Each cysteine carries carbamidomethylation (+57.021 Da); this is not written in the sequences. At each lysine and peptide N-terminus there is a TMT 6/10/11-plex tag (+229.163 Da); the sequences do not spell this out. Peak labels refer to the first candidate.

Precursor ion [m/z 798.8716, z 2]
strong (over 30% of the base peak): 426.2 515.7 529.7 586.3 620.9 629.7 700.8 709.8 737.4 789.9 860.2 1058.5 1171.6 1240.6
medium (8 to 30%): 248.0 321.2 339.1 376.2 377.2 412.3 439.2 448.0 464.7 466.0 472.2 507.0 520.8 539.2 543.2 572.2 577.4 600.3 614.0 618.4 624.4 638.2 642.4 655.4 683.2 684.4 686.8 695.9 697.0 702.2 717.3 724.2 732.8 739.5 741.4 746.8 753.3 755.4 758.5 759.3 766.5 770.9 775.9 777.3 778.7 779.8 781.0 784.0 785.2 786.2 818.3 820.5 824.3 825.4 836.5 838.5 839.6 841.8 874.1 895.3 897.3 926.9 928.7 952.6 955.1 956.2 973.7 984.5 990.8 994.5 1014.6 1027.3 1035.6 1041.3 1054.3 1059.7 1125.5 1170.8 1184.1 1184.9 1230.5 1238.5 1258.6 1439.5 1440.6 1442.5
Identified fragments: 339.1 y2, 426.2 y3, 539.2 y4, 702.2 y5, 759.3 y6, 860.2 y7, 1054.3 y9, 1125.5 y10, 1238.5 y11, 472.2 b2, 543.2 b3, 600.3 b4, 737.4 b5, 838.5 b6, 1058.5 b8, 529.7 b8^2, 1171.6 b9, 586.3 b9^2, 1258.6 b10, 709.8 b11^2, 820.5 b6-H2O, 1240.6 b10-H2O, 789.9 p-H2O^2, 839.6 b6+i
Matches:
#1 ELAGHTGYLSCC, probability 99%
Molecular formula: C64[13C]4H106N17[15N]O22S2 | Error: +0.7 ppm | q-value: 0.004 | Residues the ladder does not order: none

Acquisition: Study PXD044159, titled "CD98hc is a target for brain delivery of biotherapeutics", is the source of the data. Sample organism: Homo sapiens. The proteins had been digested by trypsin. Acquisition: CID on Orbitrap Fusion. Low-resolution MS/MS; allow 0.5 m/z on fragment masses.